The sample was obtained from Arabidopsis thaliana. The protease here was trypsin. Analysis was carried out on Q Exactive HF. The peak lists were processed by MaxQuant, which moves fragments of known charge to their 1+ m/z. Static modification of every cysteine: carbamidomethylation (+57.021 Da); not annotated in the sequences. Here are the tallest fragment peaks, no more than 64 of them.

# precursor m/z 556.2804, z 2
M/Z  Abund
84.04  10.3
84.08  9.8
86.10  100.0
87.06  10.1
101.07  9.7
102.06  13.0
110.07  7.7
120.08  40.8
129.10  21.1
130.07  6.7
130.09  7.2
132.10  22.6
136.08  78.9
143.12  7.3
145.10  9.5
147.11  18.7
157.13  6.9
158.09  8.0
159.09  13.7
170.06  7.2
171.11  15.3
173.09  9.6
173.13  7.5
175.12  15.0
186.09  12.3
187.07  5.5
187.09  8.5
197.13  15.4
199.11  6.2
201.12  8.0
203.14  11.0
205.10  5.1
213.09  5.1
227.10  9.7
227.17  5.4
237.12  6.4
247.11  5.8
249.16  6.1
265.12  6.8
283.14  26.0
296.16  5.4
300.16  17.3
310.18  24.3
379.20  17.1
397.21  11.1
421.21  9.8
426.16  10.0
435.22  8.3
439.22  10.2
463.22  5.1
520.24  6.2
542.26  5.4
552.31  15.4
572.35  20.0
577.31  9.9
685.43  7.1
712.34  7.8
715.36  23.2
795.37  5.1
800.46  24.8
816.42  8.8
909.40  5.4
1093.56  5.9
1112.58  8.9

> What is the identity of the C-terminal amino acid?
Lysine, i.e. K.

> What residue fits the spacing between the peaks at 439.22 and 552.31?
The step is 113.09; leucine or isoleucine (L/I) has residue mass 113.08 and matches it.

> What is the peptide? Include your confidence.
1. (pyro)-QLATYIEYK (prob. 90%)

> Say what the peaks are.
84.04 = a1+, 84.08 = immonium K-NH3, 86.10 = immonium L/I, 101.07 = immonium Q, 102.06 = immonium E, 129.10 = y1-H2O+, 130.09 = y1-NH3+, 136.08 = immonium Y, 145.10 = int(AT-CO), 147.11 = y1+, 173.09 = int(AT), 197.13 = a2+, 237.12 = int(TY-CO), 247.11 = int(TY-H2O), 265.12 = int(TY), 296.16 = b3+, 310.18 = y2+, 379.20 = b4-H2O+, 397.21 = b4+, 421.21 = y3-H2O+, 435.22 = y7-H2O++, 439.22 = y3+, 542.26 = b5-H2O+, 552.31 = y4+, 715.36 = y5+, 816.42 = y6+

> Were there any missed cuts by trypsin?
Zero missed sites.

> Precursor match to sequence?
The calculated m/z comes out at 556.2871, for an error of -12.1 ppm.